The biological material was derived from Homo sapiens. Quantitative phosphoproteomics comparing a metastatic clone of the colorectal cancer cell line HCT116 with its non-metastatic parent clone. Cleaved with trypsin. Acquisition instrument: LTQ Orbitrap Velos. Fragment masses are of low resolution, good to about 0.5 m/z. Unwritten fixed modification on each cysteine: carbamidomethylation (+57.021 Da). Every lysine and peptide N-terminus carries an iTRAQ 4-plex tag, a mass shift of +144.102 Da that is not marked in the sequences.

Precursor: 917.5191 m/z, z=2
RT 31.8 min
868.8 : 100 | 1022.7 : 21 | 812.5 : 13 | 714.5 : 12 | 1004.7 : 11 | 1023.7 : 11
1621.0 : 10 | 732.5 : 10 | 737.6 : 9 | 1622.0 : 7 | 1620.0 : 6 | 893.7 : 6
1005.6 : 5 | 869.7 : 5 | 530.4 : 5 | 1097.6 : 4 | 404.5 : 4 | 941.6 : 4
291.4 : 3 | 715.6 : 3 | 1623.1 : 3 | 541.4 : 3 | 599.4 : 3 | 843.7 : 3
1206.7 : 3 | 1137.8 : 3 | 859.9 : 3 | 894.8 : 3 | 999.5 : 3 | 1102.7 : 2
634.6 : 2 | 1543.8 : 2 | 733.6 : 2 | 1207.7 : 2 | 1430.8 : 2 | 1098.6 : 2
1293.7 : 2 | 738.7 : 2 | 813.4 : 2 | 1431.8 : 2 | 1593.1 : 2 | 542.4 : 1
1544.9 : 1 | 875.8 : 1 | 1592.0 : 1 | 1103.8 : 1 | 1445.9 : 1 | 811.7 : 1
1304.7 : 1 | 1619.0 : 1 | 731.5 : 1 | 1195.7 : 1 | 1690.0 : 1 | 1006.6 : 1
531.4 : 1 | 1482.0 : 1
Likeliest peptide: LKS(ph)DERPVHIK [99%]
Modifications: phosphorylation on S3; Formula: C70[13C]9H137N21[15N]3O23P; Monoisotopic mass: 1833.0239 Da; Matched intensity: 78%; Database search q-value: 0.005; Source protein: E3 ubiquitin-protein ligase TRIM33 (TRIM33, Q9UPN9); Taxon: Homo sapiens; Measured neutral mass: 1833.024 Da; Stretches of unproven order: L1-K2, P7-V8
Fragment ions:
m/z 291.4: y1
m/z 404.5: y2
m/z 541.4: y3
m/z 737.6: y5
m/z 893.7: y6
m/z 1022.7: y7
m/z 1137.8: y8
m/z 530.4: b2
m/z 812.5: b4
m/z 941.6: b5
m/z 1097.6: b6
m/z 1430.8: b9
m/z 1543.8: b10
m/z 1004.7: y7-H2O
m/z 1206.7: y9-H3PO4
m/z 599.4: b3-H3PO4
m/z 714.5: b4-H3PO4
m/z 843.7: b5-H3PO4
m/z 999.5: b6-H3PO4
m/z 1195.7: b8-H3PO4
m/z 1445.9: b10-H3PO4
m/z 868.8: prec-H3PO4²⁺
m/z 531.4: b2+i
m/z 542.4: y3+i
m/z 715.6: b4-H3PO4+i
m/z 738.7: y5+i
m/z 813.4: b4+i
m/z 894.8: y6+i
m/z 1023.7: y7+i
m/z 1098.6: b6+i
m/z 1207.7: y9-H3PO4+i
m/z 1431.8: b9+i
m/z 1544.9: b10+i